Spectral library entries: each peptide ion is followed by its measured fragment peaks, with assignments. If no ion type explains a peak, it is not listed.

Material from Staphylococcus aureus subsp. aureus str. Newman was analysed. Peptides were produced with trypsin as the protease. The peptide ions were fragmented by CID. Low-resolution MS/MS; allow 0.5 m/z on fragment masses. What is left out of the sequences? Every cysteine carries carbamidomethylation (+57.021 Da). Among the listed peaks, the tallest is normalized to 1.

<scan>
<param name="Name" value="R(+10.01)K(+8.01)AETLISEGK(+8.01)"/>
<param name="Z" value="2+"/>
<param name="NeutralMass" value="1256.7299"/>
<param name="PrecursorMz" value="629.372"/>
<productMz>212.11 323.20 341.16 410.25 428.21 429.20 503.43 541.38 542.50 586.41 604.39 620.33 654.57 689.56 699.46 717.52 755.52 802.60 812.61 830.61 831.60 884.61 899.64 917.68 955.65 1018.70 1028.77 1046.68 1047.66 1073.65 1091.76 1103.77 1104.70</productMz>
<h>0.183 0.094 0.083 0.055 0.364 0.023 0.121 0.123 0.027 0.027 0.036 1.000 0.031 0.042 0.030 0.224 0.101 0.224 0.028 0.741 0.111 0.024 0.113 0.182 0.042 0.045 0.089 0.667 0.128 0.045 0.105 0.270 0.032</h>
<annotation>"y2" "y3-H2O" "y3" "y4-H2O" "y4" "y4 M+1" "b4" "y5" "y5 M+1" "b5-H2O" "b5" "precursor-H2O++" "y6" "a6" "b6-H2O" "b6" "y7" "a7" "b7-H2O" "b7" "b7 M+1" "y8" "b8-H2O" "b8" "y9" "a9" "b9-H2O" "b9" "b9 M+1" "y10-H2O" "y10" "b10" "b10 M+1"</annotation>
</scan>
Reliability: confident

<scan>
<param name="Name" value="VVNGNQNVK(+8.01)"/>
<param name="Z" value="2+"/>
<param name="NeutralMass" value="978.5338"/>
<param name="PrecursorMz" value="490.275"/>
<productMz>155.19 171.10 199.06 313.19 334.27 368.24 391.19 440.74 481.12 610.39 667.45 764.48 781.52 808.59 825.53</productMz>
<h>0.021 0.135 0.129 0.038 0.021 0.026 0.233 0.096 0.345 0.047 0.178 0.052 1.000 0.038 0.068</h>
<annotation>"y1" "a2" "b2" "b3" "y6++" "y3" "y7++" "y8++" "precursor-H2O++" "y5" "y6" "y7-NH3" "y7" "b8-NH3" "b8"</annotation>
</scan>
Reliability: confident